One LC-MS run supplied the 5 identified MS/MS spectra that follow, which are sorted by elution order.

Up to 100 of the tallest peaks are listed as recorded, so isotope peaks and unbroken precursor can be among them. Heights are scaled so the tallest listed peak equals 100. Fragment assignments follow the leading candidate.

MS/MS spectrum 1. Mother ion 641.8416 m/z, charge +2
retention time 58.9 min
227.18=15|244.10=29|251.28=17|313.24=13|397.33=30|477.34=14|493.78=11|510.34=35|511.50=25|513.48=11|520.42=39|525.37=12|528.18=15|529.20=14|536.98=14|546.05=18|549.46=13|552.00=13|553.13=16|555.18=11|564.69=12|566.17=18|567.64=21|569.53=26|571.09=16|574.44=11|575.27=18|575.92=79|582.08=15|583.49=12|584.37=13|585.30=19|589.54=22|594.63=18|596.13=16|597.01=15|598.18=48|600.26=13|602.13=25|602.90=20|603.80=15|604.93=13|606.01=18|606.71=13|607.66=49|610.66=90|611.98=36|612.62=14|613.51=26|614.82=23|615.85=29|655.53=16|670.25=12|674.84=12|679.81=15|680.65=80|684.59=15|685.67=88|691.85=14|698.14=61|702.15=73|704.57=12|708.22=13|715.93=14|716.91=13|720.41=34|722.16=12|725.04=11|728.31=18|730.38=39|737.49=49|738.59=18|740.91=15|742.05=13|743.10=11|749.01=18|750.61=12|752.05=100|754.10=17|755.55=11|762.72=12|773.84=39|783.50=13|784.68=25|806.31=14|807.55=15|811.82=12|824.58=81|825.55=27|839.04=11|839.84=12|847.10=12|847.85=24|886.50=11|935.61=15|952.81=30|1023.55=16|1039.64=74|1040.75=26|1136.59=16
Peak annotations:
  824.58 y7
  1039.64 y9
  737.49 y6
  520.42 y9²⁺
  510.34 y4
  397.33 y3
  244.10 b2
  825.55 y7 isotope
  1040.75 y9 isotope
  738.59 y6 isotope
  1023.55 b9
  1136.59 b10
  935.61 y8-NH3
  807.55 y7-NH3
  227.18 b2-NH3
  886.50 b8
Sequence: DQSQSLNIHLK
Certainty: 0.99
Mods: none; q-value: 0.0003; Source protein: Ribonucleoside-diphosphate reductase large chain (cdc22, P36602); Residues: 702-712

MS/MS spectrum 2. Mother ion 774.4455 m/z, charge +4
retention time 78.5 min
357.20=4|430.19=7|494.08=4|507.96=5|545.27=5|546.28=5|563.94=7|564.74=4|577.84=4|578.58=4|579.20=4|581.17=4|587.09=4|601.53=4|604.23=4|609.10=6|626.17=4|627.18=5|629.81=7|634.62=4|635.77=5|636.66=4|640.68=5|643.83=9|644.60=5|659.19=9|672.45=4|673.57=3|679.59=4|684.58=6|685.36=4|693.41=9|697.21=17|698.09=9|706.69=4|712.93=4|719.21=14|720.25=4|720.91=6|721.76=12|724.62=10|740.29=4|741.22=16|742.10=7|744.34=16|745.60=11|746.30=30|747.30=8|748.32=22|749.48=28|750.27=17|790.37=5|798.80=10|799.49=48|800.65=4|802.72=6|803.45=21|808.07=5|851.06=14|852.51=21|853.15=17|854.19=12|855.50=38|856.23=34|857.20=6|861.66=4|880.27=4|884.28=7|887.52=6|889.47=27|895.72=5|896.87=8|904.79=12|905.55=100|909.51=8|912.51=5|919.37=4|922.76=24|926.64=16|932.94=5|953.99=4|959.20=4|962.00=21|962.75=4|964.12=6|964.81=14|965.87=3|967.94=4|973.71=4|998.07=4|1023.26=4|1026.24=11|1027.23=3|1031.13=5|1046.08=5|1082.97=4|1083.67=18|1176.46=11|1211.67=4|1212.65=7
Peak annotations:
  905.55 y17²⁺
  855.50 y16²⁺
  749.48 y14²⁺
  889.47 y25³⁺
  803.45 a8
  962.00 y18²⁺
  926.64 y8
  744.34 b7
  851.06 y24³⁺
  1026.24 y19²⁺
  1176.46 y22²⁺
  643.83 b12²⁺
  693.41 b13²⁺
  430.19 b4
  545.27 b5
Sequence: DSKVDKASVNEIVLVGGSTRIPRVQKLVS
Certainty: 0.99
Mods: none; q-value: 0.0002; Source protein: Probable heat shock protein ssa2 (ssa2, O59855); Residues: 321-349

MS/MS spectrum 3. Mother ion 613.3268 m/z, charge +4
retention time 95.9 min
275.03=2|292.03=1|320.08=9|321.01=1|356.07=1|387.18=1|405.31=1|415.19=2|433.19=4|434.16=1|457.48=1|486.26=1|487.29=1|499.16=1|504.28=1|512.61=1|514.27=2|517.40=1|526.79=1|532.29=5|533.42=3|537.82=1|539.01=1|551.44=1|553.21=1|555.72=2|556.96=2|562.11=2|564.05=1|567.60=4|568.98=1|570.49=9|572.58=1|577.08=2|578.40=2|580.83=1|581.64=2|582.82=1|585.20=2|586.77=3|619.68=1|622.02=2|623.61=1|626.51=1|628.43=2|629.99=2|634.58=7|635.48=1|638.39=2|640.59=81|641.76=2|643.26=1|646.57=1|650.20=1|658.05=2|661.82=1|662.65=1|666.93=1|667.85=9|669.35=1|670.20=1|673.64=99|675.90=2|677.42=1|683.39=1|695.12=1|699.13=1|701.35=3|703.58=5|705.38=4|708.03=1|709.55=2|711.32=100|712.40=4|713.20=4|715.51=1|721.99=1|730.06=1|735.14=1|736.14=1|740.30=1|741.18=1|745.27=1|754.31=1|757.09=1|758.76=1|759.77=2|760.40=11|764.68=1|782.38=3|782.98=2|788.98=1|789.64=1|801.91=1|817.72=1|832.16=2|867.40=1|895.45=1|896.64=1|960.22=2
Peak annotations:
  711.32 y20³⁺
  673.64 y19³⁺
  640.59 y18³⁺
  760.40 y21³⁺
  667.85 y19-NH3³⁺ or y19-H2O³⁺
  320.08 b3
  532.29 b5
  703.58 y12²⁺
  433.19 b4
  415.19 b4-H2O
  434.16 b4 isotope
Sequence: DGFLVGGASLKPEFHNIVNVHSL
Certainty: 0.99
Mods: none; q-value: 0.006; Source protein: Triosephosphate isomerase (tpi1, P07669); Residues: 227-249

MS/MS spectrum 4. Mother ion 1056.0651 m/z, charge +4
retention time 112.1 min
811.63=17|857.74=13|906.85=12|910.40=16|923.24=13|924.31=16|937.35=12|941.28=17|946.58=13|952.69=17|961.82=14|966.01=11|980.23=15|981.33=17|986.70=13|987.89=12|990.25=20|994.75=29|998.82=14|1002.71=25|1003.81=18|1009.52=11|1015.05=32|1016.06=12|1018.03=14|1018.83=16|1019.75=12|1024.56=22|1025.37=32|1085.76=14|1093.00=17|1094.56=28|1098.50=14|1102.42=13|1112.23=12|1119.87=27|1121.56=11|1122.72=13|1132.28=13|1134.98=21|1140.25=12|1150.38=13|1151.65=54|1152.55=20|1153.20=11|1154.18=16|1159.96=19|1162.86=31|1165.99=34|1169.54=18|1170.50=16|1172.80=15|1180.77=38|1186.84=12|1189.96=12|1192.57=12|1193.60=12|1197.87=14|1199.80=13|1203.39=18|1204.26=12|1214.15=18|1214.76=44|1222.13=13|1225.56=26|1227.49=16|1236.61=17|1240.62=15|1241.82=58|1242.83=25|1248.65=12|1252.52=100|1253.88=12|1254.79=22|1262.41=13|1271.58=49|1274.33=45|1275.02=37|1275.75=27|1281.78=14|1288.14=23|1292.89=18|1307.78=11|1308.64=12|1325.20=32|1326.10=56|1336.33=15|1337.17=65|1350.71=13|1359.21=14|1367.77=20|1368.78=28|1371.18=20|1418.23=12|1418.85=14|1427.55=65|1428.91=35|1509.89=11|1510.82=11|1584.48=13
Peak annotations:
  1427.55 y27²⁺
  1151.65 y11
  1271.58 y24²⁺
  1325.20 b38³⁺
  1368.78 b13
  1094.56 y10
  1367.77 y13
  1152.55 y11 isotope
  1292.89 b24²⁺
  1169.54 b11
  1240.62 b12
  1509.89 y15
  1510.82 y15 isotope
Sequence: DVSVVDLTVKLAKPTNYEDIKAAIKAASEGPMKGVLGYTE
Certainty: 0.99
Mods: none; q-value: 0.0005

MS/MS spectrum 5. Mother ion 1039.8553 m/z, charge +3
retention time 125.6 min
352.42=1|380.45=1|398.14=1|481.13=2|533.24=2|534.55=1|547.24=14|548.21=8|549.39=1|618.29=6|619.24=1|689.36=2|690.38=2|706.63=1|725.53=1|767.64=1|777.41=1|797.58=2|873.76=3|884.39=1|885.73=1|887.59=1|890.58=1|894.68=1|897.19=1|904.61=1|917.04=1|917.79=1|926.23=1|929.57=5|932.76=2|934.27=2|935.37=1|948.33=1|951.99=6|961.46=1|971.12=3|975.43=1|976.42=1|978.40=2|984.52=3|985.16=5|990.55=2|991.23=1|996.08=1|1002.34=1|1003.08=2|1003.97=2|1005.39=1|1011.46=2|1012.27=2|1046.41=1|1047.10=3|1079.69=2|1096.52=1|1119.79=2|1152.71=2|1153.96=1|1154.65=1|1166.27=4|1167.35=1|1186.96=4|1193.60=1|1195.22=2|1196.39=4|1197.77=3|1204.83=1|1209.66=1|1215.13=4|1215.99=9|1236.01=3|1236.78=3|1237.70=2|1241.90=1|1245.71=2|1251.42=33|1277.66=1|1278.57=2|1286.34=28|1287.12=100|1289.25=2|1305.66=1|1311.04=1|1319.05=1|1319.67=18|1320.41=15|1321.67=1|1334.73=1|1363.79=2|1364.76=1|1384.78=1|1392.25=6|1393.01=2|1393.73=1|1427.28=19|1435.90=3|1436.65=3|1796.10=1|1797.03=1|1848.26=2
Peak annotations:
  1286.34 b23²⁺
  1319.67 y25²⁺
  547.24 y6
  618.29 y7
  1215.13 b21²⁺
  619.24 y7 isotope
Sequence: DAFFPFPDNIYRLAQSGVKYVAAPGGSVM
Certainty: 0.90
Mods: none; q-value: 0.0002; Source protein: Bifunctional purine biosynthesis protein ade10 (ade10, O74928); Residues: 532-560

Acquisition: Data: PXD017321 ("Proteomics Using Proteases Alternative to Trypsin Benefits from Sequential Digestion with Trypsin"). The specimen is from Schizosaccharomyces pombe OY26. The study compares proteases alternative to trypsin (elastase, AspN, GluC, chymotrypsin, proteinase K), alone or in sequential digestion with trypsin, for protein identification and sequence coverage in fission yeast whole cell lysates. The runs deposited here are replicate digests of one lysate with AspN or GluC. Experimental condition: strain: oy26; material: whole cell lysate; extract: in-gel digest with AspN. The enzyme used for digestion was Asp-N. Fragmentation was carried out by CID, with LTQ Orbitrap Elite as the instrument. Fragment m/z values are accurate only to about 0.5.